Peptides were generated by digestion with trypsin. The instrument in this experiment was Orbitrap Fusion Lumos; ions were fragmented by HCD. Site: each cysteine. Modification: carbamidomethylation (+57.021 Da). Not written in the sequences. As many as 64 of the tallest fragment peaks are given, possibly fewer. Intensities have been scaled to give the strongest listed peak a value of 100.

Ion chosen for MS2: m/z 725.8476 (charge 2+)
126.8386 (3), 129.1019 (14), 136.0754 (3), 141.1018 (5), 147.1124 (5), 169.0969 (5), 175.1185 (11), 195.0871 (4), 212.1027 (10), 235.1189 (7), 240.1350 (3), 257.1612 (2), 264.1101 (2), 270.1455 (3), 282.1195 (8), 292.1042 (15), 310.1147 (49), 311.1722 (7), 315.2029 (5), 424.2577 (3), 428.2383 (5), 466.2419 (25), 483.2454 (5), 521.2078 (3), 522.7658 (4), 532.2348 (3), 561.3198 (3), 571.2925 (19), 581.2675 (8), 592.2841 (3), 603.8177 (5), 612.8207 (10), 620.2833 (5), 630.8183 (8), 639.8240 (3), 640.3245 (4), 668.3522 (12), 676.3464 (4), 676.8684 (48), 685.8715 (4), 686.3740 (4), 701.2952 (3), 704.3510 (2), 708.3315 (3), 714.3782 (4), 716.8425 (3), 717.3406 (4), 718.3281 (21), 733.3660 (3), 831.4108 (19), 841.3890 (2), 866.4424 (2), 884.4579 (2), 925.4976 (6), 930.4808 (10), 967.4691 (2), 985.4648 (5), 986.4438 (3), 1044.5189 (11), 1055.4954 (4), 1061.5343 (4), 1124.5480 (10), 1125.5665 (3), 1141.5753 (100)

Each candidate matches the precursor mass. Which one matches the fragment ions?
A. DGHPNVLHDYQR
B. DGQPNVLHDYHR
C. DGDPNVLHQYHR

The answer is A. Compare the matched b and y ions: 15 for A, 2 for B and 2 for C.

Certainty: 0.99
Fragment matches: y9 1141.5753; b3 310.1147; y3 466.2419; y5 718.3281; y6 831.4108; y9^2+ 571.2925; b3-H2O 292.1042; y1 175.1185; y8 1044.5189; internal PN 212.1027; y7 930.4808; y9-NH3 1124.5480; a3 282.1195; y10-H2O^2+ 630.8183; y4 581.2675; internal PNV 311.1722; internal HP 235.1189; b6 620.2833; p-NH3^2+ 717.3406; internal PNVLHD 676.3464; internal GH 195.0871; y10^2+ isotope 640.3245; y8^2+ 522.7658; a6 592.2841; internal PNVL 424.2577; b5 521.2078; p-H2O^2+ 716.8425; y10^2+ 639.8240; y5-NH3 701.2952; imm(Y) 136.0754; b7 733.3660